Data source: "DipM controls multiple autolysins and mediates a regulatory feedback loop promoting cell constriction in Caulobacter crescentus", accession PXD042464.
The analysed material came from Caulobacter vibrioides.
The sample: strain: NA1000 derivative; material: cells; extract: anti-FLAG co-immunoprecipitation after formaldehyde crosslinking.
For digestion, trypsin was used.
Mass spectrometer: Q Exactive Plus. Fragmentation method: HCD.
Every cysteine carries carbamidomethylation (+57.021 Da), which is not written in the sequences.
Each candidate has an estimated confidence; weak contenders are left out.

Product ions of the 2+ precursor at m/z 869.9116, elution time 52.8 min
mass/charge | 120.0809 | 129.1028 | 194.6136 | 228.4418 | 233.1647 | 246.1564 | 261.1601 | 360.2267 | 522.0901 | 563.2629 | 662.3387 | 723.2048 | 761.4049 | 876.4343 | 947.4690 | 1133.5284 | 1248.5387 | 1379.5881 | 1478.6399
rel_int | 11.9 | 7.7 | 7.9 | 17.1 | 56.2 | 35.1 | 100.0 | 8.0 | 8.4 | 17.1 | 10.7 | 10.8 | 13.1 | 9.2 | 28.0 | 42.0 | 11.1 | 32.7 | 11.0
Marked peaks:
y2 +AR: 246.1564
y5 +AMD: 563.2629
y6 +V: 662.3387
y7 +V: 761.4049
y8 +D: 876.4343
y9 +A: 947.4690
y11 +GE: 1133.5284
y12 +D: 1248.5387
y13 +M: 1379.5881
y14 +V: 1478.6399
b2 +IF: 261.1601
b3 +V: 360.2267
a2: 233.1647
F immonium: 120.0809
First choice: IFVMDGEADVVAMDAR
Probability correct: 99%
Formula: C74H119N19O25S2
Precursor error: +1.2 ppm
Share of listed intensity explained: 88%
Protein match: Beta-barrel assembly machine (BAM) protein BamB (bamB, A0A0H3C8T6)
Position in protein: 131-146
Precursor neutral mass: 1737.809 Da
Order not shown by the fragments: I1-F2, G6-E7, A12-D14, A15-R16